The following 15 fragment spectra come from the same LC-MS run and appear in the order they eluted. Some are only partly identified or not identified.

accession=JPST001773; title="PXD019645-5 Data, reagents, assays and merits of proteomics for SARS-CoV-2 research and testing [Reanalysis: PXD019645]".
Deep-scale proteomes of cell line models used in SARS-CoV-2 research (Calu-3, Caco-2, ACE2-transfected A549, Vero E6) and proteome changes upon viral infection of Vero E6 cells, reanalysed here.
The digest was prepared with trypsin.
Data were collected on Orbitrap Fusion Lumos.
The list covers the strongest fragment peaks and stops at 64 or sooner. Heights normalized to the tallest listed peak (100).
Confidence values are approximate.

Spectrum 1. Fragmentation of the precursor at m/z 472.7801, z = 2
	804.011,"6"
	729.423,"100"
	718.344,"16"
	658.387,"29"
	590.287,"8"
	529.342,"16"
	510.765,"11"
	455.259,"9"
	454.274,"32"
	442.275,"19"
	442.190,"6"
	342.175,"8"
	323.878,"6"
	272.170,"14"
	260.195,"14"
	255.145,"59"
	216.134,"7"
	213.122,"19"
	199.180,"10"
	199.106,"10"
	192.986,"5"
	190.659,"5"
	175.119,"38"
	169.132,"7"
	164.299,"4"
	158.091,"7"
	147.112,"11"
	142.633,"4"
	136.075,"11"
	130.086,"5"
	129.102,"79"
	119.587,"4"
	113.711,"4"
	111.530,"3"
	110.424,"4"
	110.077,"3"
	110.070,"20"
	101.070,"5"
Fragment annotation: nothing assigned
Best hit: unknown

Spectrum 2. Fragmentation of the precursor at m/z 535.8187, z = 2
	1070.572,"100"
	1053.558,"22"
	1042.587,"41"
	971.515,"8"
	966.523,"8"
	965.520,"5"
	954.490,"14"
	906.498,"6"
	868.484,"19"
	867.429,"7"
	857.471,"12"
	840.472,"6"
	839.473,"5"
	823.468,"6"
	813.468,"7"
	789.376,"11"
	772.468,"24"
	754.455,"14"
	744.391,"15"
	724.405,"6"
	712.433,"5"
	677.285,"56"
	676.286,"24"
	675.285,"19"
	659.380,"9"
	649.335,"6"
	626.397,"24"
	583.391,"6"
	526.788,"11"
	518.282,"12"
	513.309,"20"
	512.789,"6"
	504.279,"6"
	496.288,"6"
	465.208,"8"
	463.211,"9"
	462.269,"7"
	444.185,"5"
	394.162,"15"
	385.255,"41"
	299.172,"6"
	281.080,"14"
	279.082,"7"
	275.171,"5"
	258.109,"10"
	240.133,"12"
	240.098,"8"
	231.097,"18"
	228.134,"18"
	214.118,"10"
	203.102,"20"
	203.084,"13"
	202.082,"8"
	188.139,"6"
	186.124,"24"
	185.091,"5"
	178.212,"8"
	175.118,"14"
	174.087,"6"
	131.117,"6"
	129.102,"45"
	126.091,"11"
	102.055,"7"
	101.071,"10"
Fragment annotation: nothing assigned
Best hit: no peptide assigned

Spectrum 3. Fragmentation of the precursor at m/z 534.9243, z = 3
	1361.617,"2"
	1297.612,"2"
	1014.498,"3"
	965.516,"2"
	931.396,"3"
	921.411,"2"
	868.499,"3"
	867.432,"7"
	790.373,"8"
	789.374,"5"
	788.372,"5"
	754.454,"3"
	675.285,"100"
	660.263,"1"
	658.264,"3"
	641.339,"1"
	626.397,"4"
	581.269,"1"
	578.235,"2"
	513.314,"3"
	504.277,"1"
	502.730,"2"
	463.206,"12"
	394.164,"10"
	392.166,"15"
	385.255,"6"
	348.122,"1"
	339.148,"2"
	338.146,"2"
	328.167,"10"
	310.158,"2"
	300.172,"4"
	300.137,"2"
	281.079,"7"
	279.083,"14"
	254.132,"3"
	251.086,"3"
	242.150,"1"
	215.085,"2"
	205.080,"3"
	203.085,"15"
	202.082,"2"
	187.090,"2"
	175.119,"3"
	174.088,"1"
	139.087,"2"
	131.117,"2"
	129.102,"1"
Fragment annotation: 867.43 y(8); 1014.50 y(9); 1361.62 y(12); 1297.61 y(12)-CH4SO; 242.15 b(2); 504.28 y(5); 129.10 y(1)-H2O; 581.27 y(10)++; 641.34 y(6)
Best hit: IQAEM(+15.99)FPEHSGNVK
Assignment confidence: good
Elemental formula: C69H107N19O23S; Explained intensity: 7%; Cleavages seen: 6 of 13

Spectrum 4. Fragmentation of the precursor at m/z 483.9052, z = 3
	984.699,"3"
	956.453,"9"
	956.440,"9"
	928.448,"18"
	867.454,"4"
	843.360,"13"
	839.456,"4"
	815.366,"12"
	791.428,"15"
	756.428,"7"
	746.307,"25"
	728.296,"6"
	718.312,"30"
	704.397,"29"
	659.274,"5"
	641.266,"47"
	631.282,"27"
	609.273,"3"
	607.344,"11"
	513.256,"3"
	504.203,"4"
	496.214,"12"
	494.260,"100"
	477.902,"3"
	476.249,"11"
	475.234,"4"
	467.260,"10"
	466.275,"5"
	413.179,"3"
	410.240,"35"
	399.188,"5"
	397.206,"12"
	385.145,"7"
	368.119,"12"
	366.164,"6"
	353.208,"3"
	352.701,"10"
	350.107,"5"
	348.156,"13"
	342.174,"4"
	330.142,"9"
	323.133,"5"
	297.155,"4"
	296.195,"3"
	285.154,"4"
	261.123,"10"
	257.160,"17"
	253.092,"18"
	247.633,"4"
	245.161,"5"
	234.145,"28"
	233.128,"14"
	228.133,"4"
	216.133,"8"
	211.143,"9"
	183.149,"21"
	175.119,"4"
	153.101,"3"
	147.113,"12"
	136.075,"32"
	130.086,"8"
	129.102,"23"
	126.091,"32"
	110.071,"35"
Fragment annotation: nothing assigned
Best hit: no confident match

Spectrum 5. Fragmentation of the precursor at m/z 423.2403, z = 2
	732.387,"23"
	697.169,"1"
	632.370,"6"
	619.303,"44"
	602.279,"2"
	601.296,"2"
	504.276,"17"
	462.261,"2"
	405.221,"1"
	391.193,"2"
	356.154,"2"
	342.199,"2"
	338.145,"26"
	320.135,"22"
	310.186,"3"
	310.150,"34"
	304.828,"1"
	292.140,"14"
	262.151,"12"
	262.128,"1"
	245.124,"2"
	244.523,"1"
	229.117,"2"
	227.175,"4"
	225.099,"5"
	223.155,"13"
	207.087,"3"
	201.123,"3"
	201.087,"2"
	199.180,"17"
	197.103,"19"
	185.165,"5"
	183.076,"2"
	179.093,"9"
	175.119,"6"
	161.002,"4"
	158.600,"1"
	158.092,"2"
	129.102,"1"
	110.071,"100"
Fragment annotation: 619.30 y(5); 732.39 y(6); 504.28 y(4); 199.18 a(2); 262.15 y(2); 175.12 y(1); 227.18 b(2); 391.19 y(3); 158.09 y(1)-NH3; 245.12 y(2)-NH3; 601.30 y(5)-H2O; 602.28 y(5)-NH3; 342.20 b(3)
Best hit: ILDLESR
Assignment confidence: good
Elemental formula: C36H64N10O13; Explained intensity: 32%; Cleavages seen: 6 of 6

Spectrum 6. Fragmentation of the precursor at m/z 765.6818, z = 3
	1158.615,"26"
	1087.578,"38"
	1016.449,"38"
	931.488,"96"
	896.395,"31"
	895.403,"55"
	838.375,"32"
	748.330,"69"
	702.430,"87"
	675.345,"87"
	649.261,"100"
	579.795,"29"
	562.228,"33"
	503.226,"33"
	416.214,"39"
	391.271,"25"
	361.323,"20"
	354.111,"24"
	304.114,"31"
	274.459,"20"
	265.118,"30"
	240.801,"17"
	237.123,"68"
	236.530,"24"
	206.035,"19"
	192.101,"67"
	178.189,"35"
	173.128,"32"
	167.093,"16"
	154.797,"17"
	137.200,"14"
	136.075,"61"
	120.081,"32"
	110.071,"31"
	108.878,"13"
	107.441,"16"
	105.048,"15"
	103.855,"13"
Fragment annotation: nothing assigned
Best hit: no reliable match

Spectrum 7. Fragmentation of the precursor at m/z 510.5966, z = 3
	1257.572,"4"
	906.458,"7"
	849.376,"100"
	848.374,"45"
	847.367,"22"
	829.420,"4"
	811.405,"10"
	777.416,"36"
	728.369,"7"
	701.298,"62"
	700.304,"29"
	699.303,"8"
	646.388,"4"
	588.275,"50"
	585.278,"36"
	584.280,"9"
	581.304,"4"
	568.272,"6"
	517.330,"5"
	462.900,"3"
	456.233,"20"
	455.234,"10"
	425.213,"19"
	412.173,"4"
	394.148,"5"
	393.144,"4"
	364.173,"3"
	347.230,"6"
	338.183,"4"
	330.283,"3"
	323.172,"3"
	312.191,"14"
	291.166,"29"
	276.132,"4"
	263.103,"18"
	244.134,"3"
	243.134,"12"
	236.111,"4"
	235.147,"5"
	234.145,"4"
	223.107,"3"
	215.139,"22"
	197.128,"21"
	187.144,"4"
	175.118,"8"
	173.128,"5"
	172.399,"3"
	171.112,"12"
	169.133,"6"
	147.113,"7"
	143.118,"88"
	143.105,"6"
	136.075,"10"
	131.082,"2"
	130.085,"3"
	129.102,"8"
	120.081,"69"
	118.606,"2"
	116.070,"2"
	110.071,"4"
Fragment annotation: nothing assigned
Best hit: none found

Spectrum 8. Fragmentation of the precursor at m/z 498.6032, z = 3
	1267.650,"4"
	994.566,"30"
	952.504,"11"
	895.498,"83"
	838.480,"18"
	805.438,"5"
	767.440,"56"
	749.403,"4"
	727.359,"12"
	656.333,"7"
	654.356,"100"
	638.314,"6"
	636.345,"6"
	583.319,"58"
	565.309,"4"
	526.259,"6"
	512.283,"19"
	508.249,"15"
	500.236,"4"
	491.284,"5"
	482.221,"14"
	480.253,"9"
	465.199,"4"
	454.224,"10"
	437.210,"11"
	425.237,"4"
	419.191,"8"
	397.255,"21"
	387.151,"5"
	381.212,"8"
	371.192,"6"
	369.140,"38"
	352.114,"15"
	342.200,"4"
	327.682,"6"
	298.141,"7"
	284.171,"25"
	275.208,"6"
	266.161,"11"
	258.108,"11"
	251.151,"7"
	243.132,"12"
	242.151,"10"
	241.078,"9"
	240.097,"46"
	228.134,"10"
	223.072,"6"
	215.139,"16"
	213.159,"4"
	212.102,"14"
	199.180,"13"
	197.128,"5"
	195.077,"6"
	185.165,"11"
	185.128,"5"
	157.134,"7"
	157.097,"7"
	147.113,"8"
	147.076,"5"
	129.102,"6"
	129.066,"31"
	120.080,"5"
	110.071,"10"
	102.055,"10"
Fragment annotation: 654.36 y(6); 767.44 y(7); 240.10 internal EAG-H2O; 994.57 y(9); 838.48 y(8); 215.14 a(2); 482.22 b(5)-H2O; 727.36 b(7); 243.13 b(2); 258.11 internal EAG; 102.06 Imm-E; 147.11 y(1); 656.33 b(6); 638.31 b(6)-H2O; 636.35 y(6)-H2O; 129.10 y(1)-H2O; 327.68 y(6)++; 491.28 y(5); 387.15 internal EEAG; 500.24 b(5)
Best hit: LEEAGRALYSLGSK
Assignment confidence: good
Elemental formula: C65H108N18O22; Explained intensity: 40%; Cleavages seen: 7 of 13

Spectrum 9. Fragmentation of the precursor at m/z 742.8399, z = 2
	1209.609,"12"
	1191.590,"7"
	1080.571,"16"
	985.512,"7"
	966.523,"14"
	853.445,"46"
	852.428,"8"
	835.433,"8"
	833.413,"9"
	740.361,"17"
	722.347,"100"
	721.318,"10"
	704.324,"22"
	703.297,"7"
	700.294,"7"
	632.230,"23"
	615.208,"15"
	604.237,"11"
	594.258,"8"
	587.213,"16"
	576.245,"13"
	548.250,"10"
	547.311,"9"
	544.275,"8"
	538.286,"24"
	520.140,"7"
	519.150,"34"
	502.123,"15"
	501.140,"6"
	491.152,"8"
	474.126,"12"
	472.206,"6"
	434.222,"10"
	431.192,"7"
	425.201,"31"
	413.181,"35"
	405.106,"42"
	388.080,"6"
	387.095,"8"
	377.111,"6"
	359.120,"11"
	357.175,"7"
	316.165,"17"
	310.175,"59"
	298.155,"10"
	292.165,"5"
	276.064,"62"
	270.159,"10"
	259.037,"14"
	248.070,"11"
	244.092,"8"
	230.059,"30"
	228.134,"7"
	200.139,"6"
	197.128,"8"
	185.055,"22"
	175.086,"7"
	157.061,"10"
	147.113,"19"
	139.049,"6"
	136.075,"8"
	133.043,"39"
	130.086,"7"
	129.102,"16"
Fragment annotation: nothing assigned
Best hit: not identified

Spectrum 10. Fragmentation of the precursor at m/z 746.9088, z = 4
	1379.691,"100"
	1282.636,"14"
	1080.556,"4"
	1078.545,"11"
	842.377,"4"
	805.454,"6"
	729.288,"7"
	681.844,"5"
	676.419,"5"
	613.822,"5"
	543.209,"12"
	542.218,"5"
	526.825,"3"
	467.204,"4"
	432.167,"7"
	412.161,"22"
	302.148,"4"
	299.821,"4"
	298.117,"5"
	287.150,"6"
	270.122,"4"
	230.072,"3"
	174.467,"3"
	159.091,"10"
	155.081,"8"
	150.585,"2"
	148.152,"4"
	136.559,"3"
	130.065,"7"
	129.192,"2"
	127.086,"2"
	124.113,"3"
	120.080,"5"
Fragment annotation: nothing assigned
Best hit: unidentified

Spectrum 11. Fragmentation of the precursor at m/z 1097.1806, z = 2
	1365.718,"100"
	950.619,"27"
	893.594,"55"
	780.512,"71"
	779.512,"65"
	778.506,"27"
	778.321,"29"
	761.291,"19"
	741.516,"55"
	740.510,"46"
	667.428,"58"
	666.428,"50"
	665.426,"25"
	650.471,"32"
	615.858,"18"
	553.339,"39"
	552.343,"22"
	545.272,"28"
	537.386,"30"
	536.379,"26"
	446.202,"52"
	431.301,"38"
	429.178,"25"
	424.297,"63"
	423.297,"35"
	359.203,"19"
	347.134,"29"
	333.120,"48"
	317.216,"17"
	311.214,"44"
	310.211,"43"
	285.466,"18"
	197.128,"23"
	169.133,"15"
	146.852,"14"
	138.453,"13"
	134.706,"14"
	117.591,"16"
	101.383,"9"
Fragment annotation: nothing assigned
Best hit: none found

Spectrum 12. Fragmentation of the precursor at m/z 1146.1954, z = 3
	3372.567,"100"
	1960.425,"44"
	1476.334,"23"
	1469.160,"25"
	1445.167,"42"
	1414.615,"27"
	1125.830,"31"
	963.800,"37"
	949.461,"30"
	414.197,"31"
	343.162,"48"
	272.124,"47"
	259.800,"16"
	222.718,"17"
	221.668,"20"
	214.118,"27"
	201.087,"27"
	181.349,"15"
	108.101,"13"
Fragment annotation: nothing assigned
Best hit: no reliable match

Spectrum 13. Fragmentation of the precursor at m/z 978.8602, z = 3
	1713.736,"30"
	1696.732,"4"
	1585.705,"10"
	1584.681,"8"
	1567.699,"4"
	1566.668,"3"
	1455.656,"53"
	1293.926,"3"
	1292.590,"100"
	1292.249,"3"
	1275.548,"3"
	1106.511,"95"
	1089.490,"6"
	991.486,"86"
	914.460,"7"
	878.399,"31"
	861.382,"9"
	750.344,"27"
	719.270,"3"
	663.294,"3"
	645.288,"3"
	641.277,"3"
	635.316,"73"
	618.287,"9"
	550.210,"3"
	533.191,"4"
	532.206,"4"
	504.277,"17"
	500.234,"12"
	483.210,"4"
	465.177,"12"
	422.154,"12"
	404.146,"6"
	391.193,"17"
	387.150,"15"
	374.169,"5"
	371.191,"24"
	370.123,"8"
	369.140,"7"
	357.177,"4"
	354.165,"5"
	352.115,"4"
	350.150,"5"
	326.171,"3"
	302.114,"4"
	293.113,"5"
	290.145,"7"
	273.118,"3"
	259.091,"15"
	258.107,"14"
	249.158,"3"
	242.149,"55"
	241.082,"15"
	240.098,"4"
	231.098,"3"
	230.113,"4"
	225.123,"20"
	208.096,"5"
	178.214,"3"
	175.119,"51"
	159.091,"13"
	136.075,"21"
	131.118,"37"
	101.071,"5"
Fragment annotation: nothing assigned
Best hit: none found

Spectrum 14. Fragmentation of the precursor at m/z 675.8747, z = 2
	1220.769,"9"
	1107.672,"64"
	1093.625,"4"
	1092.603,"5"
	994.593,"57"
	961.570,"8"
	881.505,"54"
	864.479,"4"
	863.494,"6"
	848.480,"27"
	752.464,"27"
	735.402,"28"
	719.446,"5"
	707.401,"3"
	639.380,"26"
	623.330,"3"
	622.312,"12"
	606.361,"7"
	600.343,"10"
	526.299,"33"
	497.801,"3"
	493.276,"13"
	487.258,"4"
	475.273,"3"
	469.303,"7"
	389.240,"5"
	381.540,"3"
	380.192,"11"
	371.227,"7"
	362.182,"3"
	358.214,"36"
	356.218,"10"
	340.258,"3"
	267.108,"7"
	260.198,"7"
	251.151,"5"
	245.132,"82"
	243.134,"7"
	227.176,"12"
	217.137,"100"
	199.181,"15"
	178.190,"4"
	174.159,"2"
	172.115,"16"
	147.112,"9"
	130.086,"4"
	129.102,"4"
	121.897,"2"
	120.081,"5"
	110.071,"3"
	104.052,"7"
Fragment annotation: nothing assigned
Best hit: none found

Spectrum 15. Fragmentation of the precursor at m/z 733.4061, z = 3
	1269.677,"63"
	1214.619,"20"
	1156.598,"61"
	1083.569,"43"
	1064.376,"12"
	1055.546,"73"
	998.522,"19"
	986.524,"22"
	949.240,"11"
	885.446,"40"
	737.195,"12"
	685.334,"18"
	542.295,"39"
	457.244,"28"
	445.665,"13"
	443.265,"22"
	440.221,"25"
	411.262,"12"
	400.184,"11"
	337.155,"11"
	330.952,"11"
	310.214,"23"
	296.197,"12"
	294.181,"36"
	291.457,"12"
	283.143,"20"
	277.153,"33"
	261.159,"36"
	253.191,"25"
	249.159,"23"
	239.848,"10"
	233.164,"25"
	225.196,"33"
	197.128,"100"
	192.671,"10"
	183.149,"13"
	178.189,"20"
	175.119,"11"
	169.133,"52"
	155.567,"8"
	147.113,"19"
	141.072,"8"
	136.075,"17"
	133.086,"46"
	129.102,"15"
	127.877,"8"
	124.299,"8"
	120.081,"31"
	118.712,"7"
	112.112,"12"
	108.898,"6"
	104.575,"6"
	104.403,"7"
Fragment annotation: nothing assigned
Best hit: no peptide assigned